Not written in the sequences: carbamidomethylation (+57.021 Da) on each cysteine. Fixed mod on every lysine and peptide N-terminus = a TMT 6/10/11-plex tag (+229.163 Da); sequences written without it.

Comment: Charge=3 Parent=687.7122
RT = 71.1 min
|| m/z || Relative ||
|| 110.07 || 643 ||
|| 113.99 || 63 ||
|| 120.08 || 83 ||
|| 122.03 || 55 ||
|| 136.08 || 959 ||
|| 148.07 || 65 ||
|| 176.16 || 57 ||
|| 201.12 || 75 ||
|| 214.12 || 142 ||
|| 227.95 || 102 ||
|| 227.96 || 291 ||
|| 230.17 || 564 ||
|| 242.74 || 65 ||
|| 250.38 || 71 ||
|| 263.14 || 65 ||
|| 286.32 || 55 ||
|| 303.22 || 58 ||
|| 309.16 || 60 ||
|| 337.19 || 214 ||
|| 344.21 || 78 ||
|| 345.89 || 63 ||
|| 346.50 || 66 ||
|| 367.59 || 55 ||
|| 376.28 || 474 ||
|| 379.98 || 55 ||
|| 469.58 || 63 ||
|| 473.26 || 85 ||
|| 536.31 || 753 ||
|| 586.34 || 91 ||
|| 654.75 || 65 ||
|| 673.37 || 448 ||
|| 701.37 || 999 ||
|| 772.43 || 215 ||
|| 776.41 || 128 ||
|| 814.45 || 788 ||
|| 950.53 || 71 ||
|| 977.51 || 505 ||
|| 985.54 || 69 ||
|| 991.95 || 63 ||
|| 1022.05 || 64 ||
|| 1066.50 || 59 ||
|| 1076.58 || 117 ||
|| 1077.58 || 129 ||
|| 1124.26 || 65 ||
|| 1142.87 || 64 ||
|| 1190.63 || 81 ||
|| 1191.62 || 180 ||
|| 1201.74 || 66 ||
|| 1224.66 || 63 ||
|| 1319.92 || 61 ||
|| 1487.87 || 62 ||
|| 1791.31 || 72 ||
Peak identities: 376.28 y1; 536.31 y2; 673.37 y3; 337.19 y3^2; 772.43 y4; 985.54 y6; 344.21 b1; 473.26 b2; 586.34 b3; 701.37 b4; 814.45 b5; 977.51 b6; 1076.58 b7; 1190.63 b8; 214.12 VN internal; 263.14 YV internal; 110.07 immonium H; 136.08 immonium Y; 230.17 intact tag; 1077.58 b7 iso1
Best hit: NELDLYVNVVHCK, 99%
PTMs: only the fixed ones | Elemental formula: C86[13C]8H151N21[15N]2O26S | Calculated mass: 2060.1130 Da | Share of listed intensity explained: 75% | Source protein: Isocitrate dehydrogenase (NAD(+)) 3 non-catalytic subunit gamma, isoform A (Idh3g, Q8MT18) | Residues: 140-152 | Order taken from the database: none

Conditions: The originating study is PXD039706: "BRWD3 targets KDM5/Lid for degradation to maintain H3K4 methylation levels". The sample was obtained from Drosophila melanogaster. Digestion of the proteins employed trypsin. Instrument: Orbitrap Fusion; fragmentation: HCD.